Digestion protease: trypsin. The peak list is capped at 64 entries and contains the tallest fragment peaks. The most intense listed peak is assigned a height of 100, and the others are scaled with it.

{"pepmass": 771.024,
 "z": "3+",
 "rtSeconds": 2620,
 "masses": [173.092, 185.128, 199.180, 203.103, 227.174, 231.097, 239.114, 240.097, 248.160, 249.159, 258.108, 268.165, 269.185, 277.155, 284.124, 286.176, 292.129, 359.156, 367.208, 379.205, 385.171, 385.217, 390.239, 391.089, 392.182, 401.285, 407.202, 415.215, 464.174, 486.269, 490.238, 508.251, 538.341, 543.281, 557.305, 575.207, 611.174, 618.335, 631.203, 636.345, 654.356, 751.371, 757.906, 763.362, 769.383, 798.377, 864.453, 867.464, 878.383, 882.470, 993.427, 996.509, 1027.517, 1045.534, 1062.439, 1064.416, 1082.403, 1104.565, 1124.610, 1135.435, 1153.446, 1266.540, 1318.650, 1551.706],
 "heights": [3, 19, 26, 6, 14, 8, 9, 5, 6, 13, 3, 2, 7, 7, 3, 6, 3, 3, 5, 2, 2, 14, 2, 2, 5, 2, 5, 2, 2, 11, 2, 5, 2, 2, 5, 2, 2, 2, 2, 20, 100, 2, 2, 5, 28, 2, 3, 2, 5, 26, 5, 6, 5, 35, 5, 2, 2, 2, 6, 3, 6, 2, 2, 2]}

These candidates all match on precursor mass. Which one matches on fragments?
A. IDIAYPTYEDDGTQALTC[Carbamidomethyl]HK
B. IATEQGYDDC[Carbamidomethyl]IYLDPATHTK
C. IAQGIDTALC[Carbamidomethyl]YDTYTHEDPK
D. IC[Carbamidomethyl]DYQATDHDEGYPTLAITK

B (IATEQGYDDC[Carbamidomethyl]IYLDPATHTK). The b and y ions that match come to 1 for A, 18 for B, 1 for C and 1 for D.

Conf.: secure
Ions assigned:
173.09 int AT
185.13 b2
203.10 int TE-CO
231.10 int TE
239.11 int TH
240.10 int EQ-H2O
248.16 y2
249.16 int IY-CO
258.11 int EQ
268.17 b3-H2O
277.16 int IY
284.12 int DPA
286.18 b3
359.16 int TEQ
367.21 y3-H2O
385.17 int DPAT
385.22 y3
390.24 int IYL
391.09 int DDC[Carbamidomethyl]
392.18 int YLD
407.20 int PATH
415.22 b4
464.17 int QGYD
486.27 y4
508.25 int PATHT
543.28 b5
557.31 y5
636.35 y6-H2O
654.36 y6
751.37 y7-H2O
763.36 b7
769.38 y7
864.45 y8-H2O
878.38 b8
882.47 y8
993.43 b9
1027.52 y9-H2O
1045.53 y9
1135.44 b10-H2O
1153.45 b10
1266.54 b11
1318.65 y11